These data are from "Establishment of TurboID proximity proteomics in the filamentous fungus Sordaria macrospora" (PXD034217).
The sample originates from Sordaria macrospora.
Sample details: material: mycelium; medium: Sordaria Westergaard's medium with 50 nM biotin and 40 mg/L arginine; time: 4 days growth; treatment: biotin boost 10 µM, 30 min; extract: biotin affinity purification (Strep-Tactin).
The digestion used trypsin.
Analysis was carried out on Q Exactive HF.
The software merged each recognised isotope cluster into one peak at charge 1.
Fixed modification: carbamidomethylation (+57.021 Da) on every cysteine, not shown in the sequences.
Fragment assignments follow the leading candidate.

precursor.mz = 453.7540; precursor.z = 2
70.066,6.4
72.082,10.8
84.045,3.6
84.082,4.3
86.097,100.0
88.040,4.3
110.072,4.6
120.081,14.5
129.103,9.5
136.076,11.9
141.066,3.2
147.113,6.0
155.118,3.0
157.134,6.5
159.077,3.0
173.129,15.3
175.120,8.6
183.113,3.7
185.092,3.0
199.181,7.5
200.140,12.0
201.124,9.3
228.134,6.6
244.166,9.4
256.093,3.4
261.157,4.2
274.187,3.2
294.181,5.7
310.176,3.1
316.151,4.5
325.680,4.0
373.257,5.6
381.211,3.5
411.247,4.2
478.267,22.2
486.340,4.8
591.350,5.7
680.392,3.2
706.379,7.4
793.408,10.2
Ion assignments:
147.113 y1
294.181 y2
381.211 y3
478.267 y4
591.350 y5
706.379 y6
793.408 y7
201.124 b2
316.151 b3
129.103 y1-18
183.113 b2-18
173.129 a2
185.092 internal-PS
70.066 imm(P)
84.082 imm(K-17)
86.097 imm(L/I)
88.040 imm(D)
120.081 imm(F)
Hits:
#1 LSDLPSFK (prob. 99%)
Monoisotopic mass: 905.4858 Da
Precursor error: +8.4 ppm
Share of listed intensity explained: 65%
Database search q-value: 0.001
From protein: Nudix hydrolase domain-containing protein (SMACR_02163, A0A8S8ZYF5)
Position in protein: 207-214
Protein's organism: Sordaria macrospora